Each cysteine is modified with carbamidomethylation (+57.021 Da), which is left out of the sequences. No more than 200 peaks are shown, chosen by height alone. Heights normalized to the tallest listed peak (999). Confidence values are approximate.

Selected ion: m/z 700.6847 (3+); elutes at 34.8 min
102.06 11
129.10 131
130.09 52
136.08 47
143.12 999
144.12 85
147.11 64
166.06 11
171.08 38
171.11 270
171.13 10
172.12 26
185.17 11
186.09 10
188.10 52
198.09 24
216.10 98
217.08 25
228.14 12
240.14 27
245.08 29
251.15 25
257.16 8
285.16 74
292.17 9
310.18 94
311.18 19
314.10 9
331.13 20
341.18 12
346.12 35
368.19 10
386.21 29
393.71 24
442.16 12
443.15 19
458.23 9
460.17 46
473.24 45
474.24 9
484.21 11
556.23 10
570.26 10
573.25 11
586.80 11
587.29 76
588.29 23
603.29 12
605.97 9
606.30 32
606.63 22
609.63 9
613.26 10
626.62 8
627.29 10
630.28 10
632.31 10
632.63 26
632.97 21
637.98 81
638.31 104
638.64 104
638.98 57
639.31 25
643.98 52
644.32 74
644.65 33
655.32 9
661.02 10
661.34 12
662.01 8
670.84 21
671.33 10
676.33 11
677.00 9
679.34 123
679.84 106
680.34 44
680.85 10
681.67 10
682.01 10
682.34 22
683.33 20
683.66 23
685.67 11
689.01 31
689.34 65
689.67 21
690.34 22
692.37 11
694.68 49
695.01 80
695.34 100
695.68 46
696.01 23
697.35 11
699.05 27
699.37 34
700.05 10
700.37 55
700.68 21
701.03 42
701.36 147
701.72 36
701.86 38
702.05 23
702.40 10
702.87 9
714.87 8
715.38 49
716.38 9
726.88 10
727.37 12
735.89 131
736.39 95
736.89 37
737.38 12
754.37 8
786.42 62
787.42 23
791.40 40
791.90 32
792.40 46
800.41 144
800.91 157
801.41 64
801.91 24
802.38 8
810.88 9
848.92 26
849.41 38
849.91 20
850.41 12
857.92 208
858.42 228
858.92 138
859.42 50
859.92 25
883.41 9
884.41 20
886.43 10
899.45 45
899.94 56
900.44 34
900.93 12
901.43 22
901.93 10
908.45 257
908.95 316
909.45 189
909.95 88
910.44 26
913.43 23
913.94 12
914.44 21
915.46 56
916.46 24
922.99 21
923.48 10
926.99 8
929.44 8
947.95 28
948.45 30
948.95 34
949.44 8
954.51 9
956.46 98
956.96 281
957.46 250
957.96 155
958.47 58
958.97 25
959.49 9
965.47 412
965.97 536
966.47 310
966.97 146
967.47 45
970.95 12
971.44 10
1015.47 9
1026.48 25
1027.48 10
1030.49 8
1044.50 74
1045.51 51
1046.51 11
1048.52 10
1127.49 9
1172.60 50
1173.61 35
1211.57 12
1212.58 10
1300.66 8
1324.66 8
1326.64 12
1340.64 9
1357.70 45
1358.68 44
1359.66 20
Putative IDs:
1. GLNTDELGQKEEAKNYYK, 99%
Modified residues: none
Elemental formula: C91H142N24O33
Theoretical neutral mass: 2099.0171 Da
Share of listed intensity explained: 79%
Backbone bonds with an ion: 17 of 17
Taxon: Homo sapiens
Observed mass: 2099.032 Da
Ions assigned:
- 102.06: immonium E
- 129.10: y(1)-H2O
- 130.09: y(1)-NH3
- 136.08: immonium Y
- 143.12: a(2)
- 144.12: a(2) isotope
- 147.11: y(1)
- 171.11: b(2)
- 172.12: b(2) isotope
- 186.09: internal GQ
- 188.10: internal NT-CO
- 198.09: internal NT-H2O
- 216.10: internal NT
- 217.08: internal TD
- 228.14: internal LN
- 245.08: internal DE
- 257.16: a(3)
- 285.16: b(3)
- 292.17: y(2)-H2O
- 310.18: y(2)
- 311.18: y(2) isotope
- 331.13: internal NTD
- 346.12: internal TDE
- 368.19: b(4)-H2O
- 386.21: b(4)
- 393.71: y(6)++
- 458.23: y(7)++
- 460.17: internal NTDE
- 473.24: y(3)
- 474.24: y(3) isotope
- 484.21: b(5)-NH3
- 570.26: y(4)-NH3
- 586.80: y(9)++
- 587.29: y(4)
- 605.97: y(15)+++
- 630.28: b(6)
- 643.98: y(16)+++
- 644.32: y(16)+++ isotope
- 644.65: y(16)+++ 2nd isotope
- 670.84: y(11)-NH3++
- 671.33: y(11)-NH3++ isotope
- 679.34: y(11)++
- 679.84: y(11)++ isotope
- 680.34: y(11)++ 2nd isotope
- 681.67: y(17)+++
- 682.01: y(17)+++ isotope
- 694.68: precursor-H2O+++
- 695.01: precursor-NH3+++
- 695.34: precursor-NH3+++ isotope
- 695.68: precursor-NH3+++ 2nd isotope
- 696.01: precursor-NH3+++ 3rd isotope
- 700.68: precursor+++
- 715.38: y(5)
- 716.38: y(5) isotope
- 726.88: y(12)-H2O++
- 727.37: y(12)-NH3++
- 735.89: y(12)++
- 736.39: y(12)++ isotope
- 736.89: y(12)++ 2nd isotope
- 786.42: y(6)
- 787.42: y(6) isotope
- 791.40: y(13)-H2O++
- 791.90: y(13)-H2O++ isotope
- 792.40: y(13)-H2O++ 2nd isotope
- 800.41: y(13)++
- 800.91: y(13)++ isotope
- 801.41: y(13)++ 2nd isotope
- 801.91: y(13)++ 3rd isotope
- 848.92: y(14)-H2O++
- 849.41: y(14)-NH3++
- 849.91: y(14)-NH3++ isotope
- 850.41: y(14)-NH3++ 2nd isotope
- 857.92: y(14)++
- 858.42: y(14)++ isotope
- 858.92: y(14)++ 2nd isotope
- 859.42: y(14)++ 3rd isotope
- 899.45: y(15)-H2O++
- 899.94: y(15)-NH3++
- 900.44: y(15)-NH3++ isotope
- 908.45: y(15)++
- 908.95: y(15)++ isotope
- 909.45: y(15)++ 2nd isotope
- 909.95: y(15)++ 3rd isotope
- 915.46: y(7)
- 916.46: y(7) isotope
- 956.46: y(16)-H2O++
- 956.96: y(16)-NH3++
- 957.46: y(16)-NH3++ isotope
- 957.96: y(16)-NH3++ 2nd isotope
- 958.47: y(16)-NH3++ 3rd isotope
- 965.47: y(16)++
- 965.97: y(16)++ isotope
- 966.47: y(16)++ 2nd isotope
- 966.97: y(16)++ 3rd isotope
- 1044.50: y(8)
- 1045.51: y(8) isotope
- 1046.51: y(8) 2nd isotope
- 1172.60: y(9)
- 1300.66: y(10)

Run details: The sample originates from Homo sapiens. Triplex SILAC-labelled cells treated with DMSO or lenalidomide; lysates digested, either anti-K-ε-GG (diGly) peptide enrichment or whole proteome; basic reversed-phase fractionation; LC-MS/MS on Q Exactive. The sample: extract: whole proteome; method: triplex SILAC (light/medium/heavy), basic reversed-phase fractionation, Q Exactive; silac mix: light DMSO, medium lenalidomide 1 uM, heavy lenalidomide 10 uM; fraction: 15. The proteins had been digested by trypsin. Acquired with HCD fragmentation.